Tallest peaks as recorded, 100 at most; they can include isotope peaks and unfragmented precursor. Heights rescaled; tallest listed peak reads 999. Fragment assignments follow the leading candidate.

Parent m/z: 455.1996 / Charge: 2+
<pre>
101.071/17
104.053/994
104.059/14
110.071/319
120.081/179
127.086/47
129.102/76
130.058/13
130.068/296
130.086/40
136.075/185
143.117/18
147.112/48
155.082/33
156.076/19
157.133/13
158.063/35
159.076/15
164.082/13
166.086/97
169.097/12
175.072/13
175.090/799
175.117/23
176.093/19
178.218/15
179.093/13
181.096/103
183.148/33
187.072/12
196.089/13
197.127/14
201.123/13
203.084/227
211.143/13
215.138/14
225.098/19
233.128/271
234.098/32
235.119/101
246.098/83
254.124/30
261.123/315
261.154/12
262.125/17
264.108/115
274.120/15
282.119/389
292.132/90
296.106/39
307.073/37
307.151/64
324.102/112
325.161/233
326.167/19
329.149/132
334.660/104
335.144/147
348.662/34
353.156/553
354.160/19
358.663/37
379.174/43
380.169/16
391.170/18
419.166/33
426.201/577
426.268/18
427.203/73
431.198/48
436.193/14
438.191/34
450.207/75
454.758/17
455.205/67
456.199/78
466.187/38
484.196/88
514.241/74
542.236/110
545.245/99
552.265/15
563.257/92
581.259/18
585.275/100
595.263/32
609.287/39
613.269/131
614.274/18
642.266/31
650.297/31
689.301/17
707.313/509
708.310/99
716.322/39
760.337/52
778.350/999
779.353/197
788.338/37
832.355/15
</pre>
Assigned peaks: 166.086 = y1 +F, 329.149 = y2 +Y, 426.201 = y3 +P, 563.257 = y4 +H, 650.297 = y5 +S, 707.313 = y6 +G, 778.350 = y7 +A, 203.084 = b2 +MA, 484.196 = b5 +GSH, 545.245 = y4-H2O, 689.301 = y6-H2O, 760.337 = y7-H2O, 466.187 = b5-H2O, 175.090 = a2, 456.199 = a5, 455.205 = precursor++, 225.098 = int(SH), 233.128 = int(PY-CO), 235.119 = int(HP), 261.123 = int(PY), 264.108 = int(GSH-H2O), 282.119 = int(GSH), 353.156 = int(AGSH), 379.174 = int(GSHP), 104.053 = imm(M), 110.071 = imm(H), 120.081 = imm(F), 136.075 = imm(Y), 176.093 = a2 isotope, 262.125 = int(PY) isotope, 354.160 = int(AGSH) isotope, 427.203 = y3 isotope, 708.310 = y6 isotope, 779.353 = y7 isotope
Top candidate: MAGSHPYF - very strong, 99%
Modified residues: none
Formula: C42H56N10O11S
Precursor mass error: -0.5 ppm
Share of listed intensity explained: 72%
Bond coverage: 7 of 7

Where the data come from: Experimental condition: run type: standard; material: synthetic tryptic peptide pool. The instrument in this experiment was Orbitrap Fusion ETD; ions were fragmented by HCD. The peptides are synthetic standards.